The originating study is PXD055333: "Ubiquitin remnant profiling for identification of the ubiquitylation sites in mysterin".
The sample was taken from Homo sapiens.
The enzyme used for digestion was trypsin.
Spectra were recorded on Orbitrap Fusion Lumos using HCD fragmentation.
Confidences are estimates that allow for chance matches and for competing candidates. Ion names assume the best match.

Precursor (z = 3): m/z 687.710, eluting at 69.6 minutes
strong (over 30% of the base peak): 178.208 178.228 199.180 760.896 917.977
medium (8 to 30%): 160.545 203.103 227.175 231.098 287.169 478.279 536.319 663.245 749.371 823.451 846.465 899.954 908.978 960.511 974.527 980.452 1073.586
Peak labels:
* 917.977 = y17^2
* 199.180 = a2
* 760.896 = y13^2
* 823.451 = y6
* 1073.586 = y8
* 960.511 = y7
* 974.527 = y18^2
* 908.978 = y17-H2O^2
* 536.319 = y3
* 227.175 = b2
Peptide: ILGSGISSSSVLHGMVFK[+114.0429]K
How sure: 0.90
Mods: a diglycine remnant of ubiquitin on K18; Elemental formula: C91H153N25O27S; Intensity explained: 51%; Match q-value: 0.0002; Protein's organism: Homo sapiens; Stretches of unproven order: G3-I6, S7-V11, G14-V16, F17-K19